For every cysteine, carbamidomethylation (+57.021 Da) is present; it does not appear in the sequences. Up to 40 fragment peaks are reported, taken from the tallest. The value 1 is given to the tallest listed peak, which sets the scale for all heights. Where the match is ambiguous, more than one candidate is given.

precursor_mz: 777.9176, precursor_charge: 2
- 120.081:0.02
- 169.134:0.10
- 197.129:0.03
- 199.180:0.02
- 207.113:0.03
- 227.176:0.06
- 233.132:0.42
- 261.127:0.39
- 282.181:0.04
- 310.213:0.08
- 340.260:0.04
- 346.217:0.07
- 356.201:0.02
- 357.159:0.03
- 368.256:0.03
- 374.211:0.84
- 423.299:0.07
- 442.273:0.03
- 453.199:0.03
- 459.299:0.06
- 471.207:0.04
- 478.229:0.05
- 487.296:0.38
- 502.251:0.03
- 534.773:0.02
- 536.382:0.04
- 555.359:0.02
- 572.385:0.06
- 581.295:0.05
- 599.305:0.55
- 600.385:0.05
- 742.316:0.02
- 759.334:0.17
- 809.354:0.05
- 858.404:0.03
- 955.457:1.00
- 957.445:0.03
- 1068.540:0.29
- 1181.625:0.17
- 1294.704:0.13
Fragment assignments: y4 502.25 | y5 +P 599.31 | y6 +C 759.33 | y7 +V 858.40 | y8 +P 955.46 | y8^2+ 478.23 | y9 +L 1068.54 | y9^2+ 534.77 | y10 +L 1181.63 | y11 +L 1294.70 | b2 +M[+15.9949]I 261.13 | b3 +L 374.21 | b4 +L 487.30 | b5 +L 600.39 | y5-18 581.30 | b2-64 197.13 | b3-64 310.21 | b3-18 356.20 | b4-64 423.30 | b5-64 536.38 | a2 233.13 | a3 346.22 | a4 459.30 | a5 572.39 | IL-28 internal 199.18 | IL internal 227.18 | ILL internal 340.26 | PVC internal 357.16 | PPEE internal 453.20
Proposed sequence: M[+15.9949]ILLLPVCPPEEK [secure, 99%]
Mods: oxidation on M1
Precursor mass error: +0.6 ppm
Share of listed intensity explained: 93%
Protein's organism: Homo sapiens
Neutral mass: 1553.821 Da
Stretches of unproven order: M1-I2, P10-K13

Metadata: The sample was prepared from Homo sapiens. Experimental condition: method: Q Exactive, LC-MS/MS. Fragment ions were generated by HCD.